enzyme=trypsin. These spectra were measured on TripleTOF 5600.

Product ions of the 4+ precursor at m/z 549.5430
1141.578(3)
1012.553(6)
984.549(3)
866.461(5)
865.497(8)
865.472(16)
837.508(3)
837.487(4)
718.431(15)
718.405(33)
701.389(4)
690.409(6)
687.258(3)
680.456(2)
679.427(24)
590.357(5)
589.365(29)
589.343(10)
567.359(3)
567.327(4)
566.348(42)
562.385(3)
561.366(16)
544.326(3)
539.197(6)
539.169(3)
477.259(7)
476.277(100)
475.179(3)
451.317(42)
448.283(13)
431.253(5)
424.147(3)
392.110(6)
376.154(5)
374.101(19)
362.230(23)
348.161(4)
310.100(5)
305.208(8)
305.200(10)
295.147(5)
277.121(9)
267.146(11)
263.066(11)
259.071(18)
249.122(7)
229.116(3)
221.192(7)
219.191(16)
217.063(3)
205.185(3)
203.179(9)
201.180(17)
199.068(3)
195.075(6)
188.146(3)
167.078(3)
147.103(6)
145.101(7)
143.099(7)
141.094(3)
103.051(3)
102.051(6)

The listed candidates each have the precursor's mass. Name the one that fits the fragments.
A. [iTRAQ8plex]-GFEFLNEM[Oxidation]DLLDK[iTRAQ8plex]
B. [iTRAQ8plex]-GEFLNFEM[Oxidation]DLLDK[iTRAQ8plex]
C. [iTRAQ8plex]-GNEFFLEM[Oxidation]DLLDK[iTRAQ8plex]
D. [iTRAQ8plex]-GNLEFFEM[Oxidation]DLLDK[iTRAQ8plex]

Best fit: D
Matches (b and y ions) = 6 for A, 7 for B, 7 for C and 10 for D.

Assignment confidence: very high, 99%
Fragment assignments: 229.116 = internal-DL; 249.122 = internal-EF-CO; 277.121 = internal-EF; 362.230 = b1; 374.101 = internal-EM[Oxidation]D-H2O; 376.154 = internal-M[Oxidation]DL; 392.110 = internal-EM[Oxidation]D; 448.283 = a2; 451.317 = y1; 476.277 = b2; 561.366 = a3; 566.348 = y2; 589.365 = b3; 679.427 = y3; 690.409 = a4; 701.389 = b4-NH3; 718.405 = b4; 865.472 = b5; 984.549 = a6; 1012.553 = b6; 1141.578 = b7